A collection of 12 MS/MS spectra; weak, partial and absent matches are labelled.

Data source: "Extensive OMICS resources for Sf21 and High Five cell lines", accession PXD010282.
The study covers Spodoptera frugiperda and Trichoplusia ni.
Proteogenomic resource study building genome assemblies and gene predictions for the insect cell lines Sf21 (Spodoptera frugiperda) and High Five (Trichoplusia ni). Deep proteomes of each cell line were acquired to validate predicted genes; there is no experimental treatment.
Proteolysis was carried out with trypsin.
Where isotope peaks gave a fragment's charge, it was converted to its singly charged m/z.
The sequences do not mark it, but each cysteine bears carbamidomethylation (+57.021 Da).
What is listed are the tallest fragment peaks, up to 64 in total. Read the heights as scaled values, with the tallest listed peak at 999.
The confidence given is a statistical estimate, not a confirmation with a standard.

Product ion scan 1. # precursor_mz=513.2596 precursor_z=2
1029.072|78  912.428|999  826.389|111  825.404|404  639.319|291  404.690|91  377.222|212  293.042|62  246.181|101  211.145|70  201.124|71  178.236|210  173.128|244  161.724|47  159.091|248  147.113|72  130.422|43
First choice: ISWFDMVK
How sure: 99%
Precursor mass error: -0.5 ppm
Source protein: Exportin-7-B isoform X1 (LOC113505558, A0A7E5WTJ2)
Taxon: Trichoplusia ni
Residues the ladder does not order: F4-D5
Assignments: 147.113 = y1, 246.181 = y2, 377.222 = y3, 639.319 = y5, 825.404 = y6, 912.428 = y7, 201.124 = b2, 404.690 = y6-NH3++, 173.128 = a2, 159.091 = immonium W

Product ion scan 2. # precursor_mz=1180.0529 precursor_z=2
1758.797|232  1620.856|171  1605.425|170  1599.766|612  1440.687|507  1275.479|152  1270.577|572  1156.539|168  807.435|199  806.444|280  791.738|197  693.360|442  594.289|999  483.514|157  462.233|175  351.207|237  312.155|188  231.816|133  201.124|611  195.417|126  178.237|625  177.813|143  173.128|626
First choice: TVLDTACGTGIDSMMLVNEGFK
How sure: 90%
Precursor mass error: +0.3 ppm
Source protein: Glycine N-methyltransferase (LOC113508201, A0A7E5X1C5)
Taxon: Trichoplusia ni
Residues the ladder does not order: T1-V2, L3-A6, C7-T9, G10-I11, D12-M15, N18-E19, G20-K22
Assignments: 351.207 = y3, 594.289 = y5, 693.360 = y6, 806.444 = y7, 1270.577 = y11, 1440.687 = y13, 1758.797 = y16, 201.124 = b2, 462.233 = y4-H2O, 173.128 = a2

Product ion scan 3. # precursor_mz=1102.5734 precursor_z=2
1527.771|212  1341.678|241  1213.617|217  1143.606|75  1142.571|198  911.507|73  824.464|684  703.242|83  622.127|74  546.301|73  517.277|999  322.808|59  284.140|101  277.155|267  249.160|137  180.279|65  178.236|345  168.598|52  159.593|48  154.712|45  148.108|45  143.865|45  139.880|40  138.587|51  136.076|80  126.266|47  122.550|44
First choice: YILSSLWGAAGSSSPPIPWSK
How sure: 90%
Precursor mass error: +0.4 ppm
Residues the ladder does not order: Y1-I2, L3-L6, G8-A9, G11-S13, P15-I17, P18-K21
Assignments: 517.277 = y4, 824.464 = y7, 911.507 = y8, 1142.571 = y11, 1213.617 = y12, 1341.678 = y14, 1527.771 = y15, 277.155 = b2, 546.301 = b5-H2O, 249.160 = a2, 284.140 = int. PW, 136.076 = immonium Y

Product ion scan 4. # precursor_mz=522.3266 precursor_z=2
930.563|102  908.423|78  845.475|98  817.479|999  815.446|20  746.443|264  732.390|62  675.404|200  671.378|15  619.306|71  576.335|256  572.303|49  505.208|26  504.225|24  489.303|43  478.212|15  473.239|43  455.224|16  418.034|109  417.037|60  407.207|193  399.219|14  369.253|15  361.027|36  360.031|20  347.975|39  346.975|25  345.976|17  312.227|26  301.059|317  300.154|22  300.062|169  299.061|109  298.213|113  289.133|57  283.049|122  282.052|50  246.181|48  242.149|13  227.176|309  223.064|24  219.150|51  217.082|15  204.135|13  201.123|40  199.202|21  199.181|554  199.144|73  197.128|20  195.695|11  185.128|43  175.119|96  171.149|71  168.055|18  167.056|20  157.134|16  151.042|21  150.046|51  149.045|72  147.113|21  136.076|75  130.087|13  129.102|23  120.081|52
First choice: LLAAVSSGVVK
How sure: 99%
Precursor mass error: +0.0 ppm
Residues the ladder does not order: S7-V9
Assignments: 147.113 = y1, 246.181 = y2, 489.303 = y5, 576.335 = y6, 675.404 = y7, 746.443 = y8, 817.479 = y9, 930.563 = y10, 227.176 = b2, 298.213 = b3, 369.253 = b4, 129.102 = y1-H2O, 130.087 = y1-NH3, 199.181 = a2, 157.134 = int. LA-CO, 171.149 = int. VV-CO, 185.128 = int. LA, 199.144 = int. VV, 242.149 = int. AAV

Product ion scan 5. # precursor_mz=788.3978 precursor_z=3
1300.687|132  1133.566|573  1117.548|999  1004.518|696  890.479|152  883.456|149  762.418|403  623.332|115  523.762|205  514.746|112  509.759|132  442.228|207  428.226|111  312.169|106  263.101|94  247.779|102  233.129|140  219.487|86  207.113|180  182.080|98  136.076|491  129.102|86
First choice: ERVHTPYYALENQTLMLER
How sure: 90%
Precursor mass error: -1.0 ppm
Source protein: Conserved oligomeric Golgi complex subunit 5 (LOC113493798, A0A7E5VH32)
Taxon: Trichoplusia ni
Residues the ladder does not order: E1-T5, P6-Y7, T14-R19
Assignments: 762.418 = y6, 890.479 = y7, 1004.518 = y8, 1133.566 = y9, 623.332 = b5, 312.169 = b5++, 883.456 = b7, 442.228 = b7++, 523.762 = b8++, 1117.548 = b9, 1300.687 = y11-NH3, 514.746 = b8-H2O++, 136.076 = immonium Y

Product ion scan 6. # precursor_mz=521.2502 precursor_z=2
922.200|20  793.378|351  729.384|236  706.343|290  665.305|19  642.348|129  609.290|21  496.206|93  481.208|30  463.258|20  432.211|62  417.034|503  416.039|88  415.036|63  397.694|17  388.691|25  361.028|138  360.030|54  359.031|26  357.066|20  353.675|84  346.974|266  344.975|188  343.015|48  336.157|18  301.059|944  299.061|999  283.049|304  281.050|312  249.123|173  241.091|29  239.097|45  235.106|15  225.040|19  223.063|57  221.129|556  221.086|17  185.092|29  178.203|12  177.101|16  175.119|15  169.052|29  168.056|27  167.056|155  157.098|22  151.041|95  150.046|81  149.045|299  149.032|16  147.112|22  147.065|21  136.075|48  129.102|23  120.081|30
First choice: TFSPISM[Oxidation]DK
How sure: 98%
Precursor mass error: +1.0 ppm
Source protein: Septin-interacting protein 1 isoform X1 (LOC113499150, A0A7E5W442)
Taxon: Trichoplusia ni
Residues the ladder does not order: T1-F2, S6-D8
Assignments: 147.112 = y1, 496.206 = y4, 609.290 = y5, 706.343 = y6, 353.675 = y6++, 793.378 = y7, 249.123 = b2, 336.157 = b3, 129.102 = y1-H2O, 432.211 = y4-CH4SO, 642.348 = y6-CH4SO, 221.129 = a2, 120.081 = immonium F

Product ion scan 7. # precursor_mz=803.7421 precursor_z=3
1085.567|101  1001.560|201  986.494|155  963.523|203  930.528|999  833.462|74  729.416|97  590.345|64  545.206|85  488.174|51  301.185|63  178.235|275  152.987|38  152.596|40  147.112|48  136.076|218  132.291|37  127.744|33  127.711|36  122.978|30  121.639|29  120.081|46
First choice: LADSPFVQQVYCAPGSVGIATTK
How sure: 90%
Precursor mass error: -0.1 ppm
Source protein: Trifunctional purine biosynthetic protein adenosine-3 (LOC113499068, A0A7E5W3W1)
Taxon: Trichoplusia ni
Residues the ladder does not order: L1-Q9, Y11-C12, G15-V17, G18-T22
Assignments: 147.112 = y1, 590.345 = y6, 833.462 = y9, 930.528 = y10, 1001.560 = y11, 986.494 = b9, 1085.567 = b10, 120.081 = immonium F, 136.076 = immonium Y

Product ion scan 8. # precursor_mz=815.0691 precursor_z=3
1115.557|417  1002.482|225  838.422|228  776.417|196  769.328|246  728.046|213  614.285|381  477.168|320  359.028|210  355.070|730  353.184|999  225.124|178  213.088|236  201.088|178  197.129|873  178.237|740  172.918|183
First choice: [Gln->pyro-Glu]-QIQTNAELFNSVLM[Oxidation]QLSNEHK
How sure: 90%
Precursor mass error: +0.2 ppm
Residues the ladder does not order: Q1-I2, T4-E7, L8-V12, M14-L16, S17-K21
Assignments: 614.285 = y5, 1002.482 = y8, 1115.557 = y9, 838.422 = y14++, 225.124 = b2, 353.184 = b3, 197.129 = a2, 201.088 = int. AE

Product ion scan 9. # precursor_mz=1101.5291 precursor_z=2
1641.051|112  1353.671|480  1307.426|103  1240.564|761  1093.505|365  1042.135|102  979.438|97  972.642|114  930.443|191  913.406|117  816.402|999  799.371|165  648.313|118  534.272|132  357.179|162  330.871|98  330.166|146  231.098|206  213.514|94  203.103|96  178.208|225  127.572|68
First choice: TEVYNELIFYNPANNSWK
How sure: 99%
Precursor mass error: +0.3 ppm
Source protein: Kelch domain-containing protein 4 (LOC113492962, A0A7E5VE23)
Taxon: Trichoplusia ni
Residues the ladder does not order: T1-E2, Y4-L7, P12-A13, N15-K18
Assignments: 534.272 = y4, 648.313 = y5, 816.402 = y7, 930.443 = y8, 1093.505 = y9, 1240.564 = y10, 1353.671 = y11, 231.098 = b2, 330.166 = b3, 799.371 = y7-NH3, 913.406 = y8-NH3, 203.103 = a2, 357.179 = int. NEL

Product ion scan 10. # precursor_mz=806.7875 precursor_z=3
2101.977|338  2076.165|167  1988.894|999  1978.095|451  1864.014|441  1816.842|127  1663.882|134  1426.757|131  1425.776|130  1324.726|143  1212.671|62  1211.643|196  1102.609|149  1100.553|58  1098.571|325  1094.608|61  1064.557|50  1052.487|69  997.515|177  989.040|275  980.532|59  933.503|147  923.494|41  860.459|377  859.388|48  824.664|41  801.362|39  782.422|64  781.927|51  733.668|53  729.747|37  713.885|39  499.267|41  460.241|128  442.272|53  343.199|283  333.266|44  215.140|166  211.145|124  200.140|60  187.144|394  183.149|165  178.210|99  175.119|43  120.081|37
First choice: TLQVISLTHTLLTHGSLTNVNR
How sure: 99%
Precursor mass error: +0.7 ppm
Source protein: Transcriptional regulator ATRX homolog isoform X1 (LOC113495805, A0A7E5VQI4)
Taxon: Trichoplusia ni
Residues the ladder does not order: T1-L2, S6-L7, G15-N21
Assignments: 175.119 = y1, 860.459 = y8, 997.515 = y9, 499.267 = y9++, 1098.571 = y10, 1211.643 = y11, 1324.726 = y12, 1425.776 = y13, 781.927 = y14++, 1663.882 = y15, 1864.014 = y17, 989.040 = y18++, 2076.165 = y19, 1102.609 = y20++, 215.140 = b2, 343.199 = b3, 442.272 = b4, 1094.608 = b10, 923.494 = y17-H2O++, 980.532 = y18-NH3++, 187.144 = a2, 782.422 = y14++ isotope

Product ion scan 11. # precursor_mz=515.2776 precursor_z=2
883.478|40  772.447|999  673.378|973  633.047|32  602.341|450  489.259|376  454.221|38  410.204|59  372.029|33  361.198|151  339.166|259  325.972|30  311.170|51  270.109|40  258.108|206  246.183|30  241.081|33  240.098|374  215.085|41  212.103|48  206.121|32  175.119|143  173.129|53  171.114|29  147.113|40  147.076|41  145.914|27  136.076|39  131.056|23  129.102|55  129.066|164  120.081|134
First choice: EQVALQWR
How sure: 99%
Precursor mass error: +0.3 ppm
Source protein: Protein crumbs (LOC113494059, A0A7E5VIH6)
Taxon: Trichoplusia ni
Residues the ladder does not order: E1-Q2
Assignments: 175.119 = y1, 361.198 = y2, 489.259 = y3, 602.341 = y4, 673.378 = y5, 772.447 = y6, 258.108 = b2, 883.478 = y7-NH3, 240.098 = b2-H2O, 241.081 = b2-NH3, 339.166 = b3-H2O, 410.204 = b4-H2O, 171.114 = int. VA

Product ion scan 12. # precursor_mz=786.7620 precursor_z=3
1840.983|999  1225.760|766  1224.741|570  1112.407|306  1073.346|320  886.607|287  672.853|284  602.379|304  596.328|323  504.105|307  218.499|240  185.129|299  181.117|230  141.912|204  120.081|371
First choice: IAFSVPFDEQPIIDQKIQAAK
How sure: 60%
Assignments: 1224.741 = y11, 1840.983 = y16, 185.129 = b2, 120.081 = immonium F